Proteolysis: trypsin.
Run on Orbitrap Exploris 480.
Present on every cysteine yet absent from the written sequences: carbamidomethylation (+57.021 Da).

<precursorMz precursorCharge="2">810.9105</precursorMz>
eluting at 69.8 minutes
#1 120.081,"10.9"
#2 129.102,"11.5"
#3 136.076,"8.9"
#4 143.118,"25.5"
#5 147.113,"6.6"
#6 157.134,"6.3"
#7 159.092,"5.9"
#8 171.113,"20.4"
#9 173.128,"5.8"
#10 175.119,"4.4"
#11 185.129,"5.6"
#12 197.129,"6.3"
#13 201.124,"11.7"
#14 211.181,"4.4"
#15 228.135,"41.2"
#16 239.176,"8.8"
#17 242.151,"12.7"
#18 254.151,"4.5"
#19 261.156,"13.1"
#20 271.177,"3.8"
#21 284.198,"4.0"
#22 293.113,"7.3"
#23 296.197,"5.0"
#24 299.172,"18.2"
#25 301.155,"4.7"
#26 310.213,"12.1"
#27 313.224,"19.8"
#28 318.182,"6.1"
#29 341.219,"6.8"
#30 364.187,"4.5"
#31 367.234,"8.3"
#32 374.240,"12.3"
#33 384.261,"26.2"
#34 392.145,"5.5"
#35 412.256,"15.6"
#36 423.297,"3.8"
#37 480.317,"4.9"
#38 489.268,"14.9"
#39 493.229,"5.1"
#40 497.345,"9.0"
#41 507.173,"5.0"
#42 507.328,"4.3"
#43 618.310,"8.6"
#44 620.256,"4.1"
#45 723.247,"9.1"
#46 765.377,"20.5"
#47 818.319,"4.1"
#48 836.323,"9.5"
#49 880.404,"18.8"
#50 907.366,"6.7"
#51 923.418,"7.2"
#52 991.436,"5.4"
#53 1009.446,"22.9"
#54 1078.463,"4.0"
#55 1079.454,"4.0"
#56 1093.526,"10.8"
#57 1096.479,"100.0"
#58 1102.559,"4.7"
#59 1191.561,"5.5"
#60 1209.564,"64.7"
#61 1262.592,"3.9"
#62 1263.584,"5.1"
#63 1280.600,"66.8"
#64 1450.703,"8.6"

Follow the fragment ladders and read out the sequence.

A neutral mass of 1619.806 Da follows from the precursor at m/z 810.9105 with charge 2+.

Stepping through the y ions from the C-terminus, beginning from water plus a proton (19.018):
y1 147.113: +128.095 = K
y2 261.156: +114.043 = N
y3 374.240: +113.084 = L/I
y4 489.268: +115.028 = D
y5 618.310: +129.042 = E
y6 765.377: +147.067 = F
y7 880.404: +115.027 = D
y8 1009.446: +129.042 = E
y9 1096.479: +87.033 = S
y10 1209.564: +113.085 = L/I
y11 1280.600: +71.036 = A
y13 1450.703: +170.103 = a gap consistent with A + V, or G + L/I
What is left from the last y ion to MH+: 170.11 = a gap consistent with A + V, or G + L/I

b series from the N-terminal end, starting value H+ (1.007):
b2 171.113: +170.106 = a gap consistent with A + V, or G + L/I
b3 228.135: +57.022 = G
b4 341.219: +113.084 = L/I
b5 412.256: +71.037 = A

These steps get as far as [170.106 Da]GLALSEDFEDLNK, leaving the gaps open. I and L are not distinguished.

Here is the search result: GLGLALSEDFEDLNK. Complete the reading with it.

170.106 = GL (calculated 170.106)
Peptide mass: 1619.804 Da (calculated).

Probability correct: 0.99
Explained peaks:
m/z 120.081: imm. F
m/z 129.102: y1-H2O
m/z 143.118: a2
m/z 147.113: y1
m/z 157.134: internal LA-CO
m/z 171.113: b2
m/z 173.128: internal LS-CO
m/z 185.129: internal LA
m/z 201.124: internal LS
m/z 228.135: b3
m/z 242.151: internal GLA
m/z 261.156: y2
m/z 284.198: internal LGL
m/z 313.224: a4
m/z 341.219: b4
m/z 374.240: y3
m/z 384.261: a5
m/z 392.145: internal EDF
m/z 412.256: b5
m/z 489.268: y4
m/z 507.173: internal DFED
m/z 507.328: b6-H2O
m/z 618.310: y5
m/z 765.377: y6
m/z 880.404: y7
m/z 991.436: y8-H2O
m/z 1009.446: y8
m/z 1078.463: y9-H2O
m/z 1079.454: y9-NH3
m/z 1096.479: y9
m/z 1191.561: y10-H2O
m/z 1209.564: y10
m/z 1262.592: y11-H2O
m/z 1263.584: y11-NH3
m/z 1280.600: y11
m/z 1450.703: y13